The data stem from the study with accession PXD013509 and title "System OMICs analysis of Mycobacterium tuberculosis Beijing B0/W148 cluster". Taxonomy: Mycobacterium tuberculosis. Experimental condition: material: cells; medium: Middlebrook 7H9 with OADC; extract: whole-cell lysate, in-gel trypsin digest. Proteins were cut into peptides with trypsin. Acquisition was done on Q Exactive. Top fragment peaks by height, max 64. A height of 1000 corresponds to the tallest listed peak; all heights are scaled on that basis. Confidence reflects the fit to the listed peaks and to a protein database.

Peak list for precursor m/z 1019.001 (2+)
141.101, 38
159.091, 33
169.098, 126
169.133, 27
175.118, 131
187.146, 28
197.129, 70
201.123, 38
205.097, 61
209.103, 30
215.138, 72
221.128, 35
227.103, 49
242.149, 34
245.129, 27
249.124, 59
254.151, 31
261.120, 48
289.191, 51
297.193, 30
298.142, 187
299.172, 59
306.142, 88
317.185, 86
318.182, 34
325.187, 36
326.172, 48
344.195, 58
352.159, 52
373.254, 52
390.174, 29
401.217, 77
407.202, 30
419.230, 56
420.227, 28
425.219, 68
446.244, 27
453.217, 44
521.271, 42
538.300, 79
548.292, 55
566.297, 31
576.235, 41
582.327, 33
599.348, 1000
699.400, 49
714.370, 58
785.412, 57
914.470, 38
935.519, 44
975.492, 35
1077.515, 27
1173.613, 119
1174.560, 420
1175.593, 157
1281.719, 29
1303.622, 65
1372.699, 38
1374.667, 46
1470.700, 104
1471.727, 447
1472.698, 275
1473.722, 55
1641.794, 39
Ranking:
1) LTFGFPAEPYQ[+0.9840]ADPEVVR (very high)
PTMs: deamidation on Q11; Theoretical neutral mass: 2035.9891 Da; Share of listed intensity explained: 64%; Bond coverage: 13 of 17; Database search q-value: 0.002; From protein: Citrate synthase 1 (gltA2, P9WPD5); Residues: 203-220; Organism: Mycobacterium tuberculosis
Labelled peaks: [(175.118, "y1"), (373.254, "y3"), (599.348, "y5"), (714.370, "y6"), (785.412, "y7"), (914.470, "y8"), (1077.515, "y9"), (1174.560, "y10"), (1303.622, "y11"), (1374.667, "y12"), (1471.727, "y13"), (215.138, "b2"), (419.230, "b4"), (566.297, "b5"), (582.327, "y5-NH3"), (197.129, "b2-H2O"), (344.195, "b3-H2O"), (401.217, "b4-H2O"), (548.292, "b5-H2O"), (187.146, "a2"), (538.300, "a5"), (141.101, "int PA-CO"), (169.098, "int PA"), (205.097, "int FG"), (221.128, "int TF-CO"), (227.103, "int EP"), (245.129, "int FP"), (249.124, "int TF"), (261.120, "int PY"), (306.142, "int TFG"), (326.172, "int PEV")]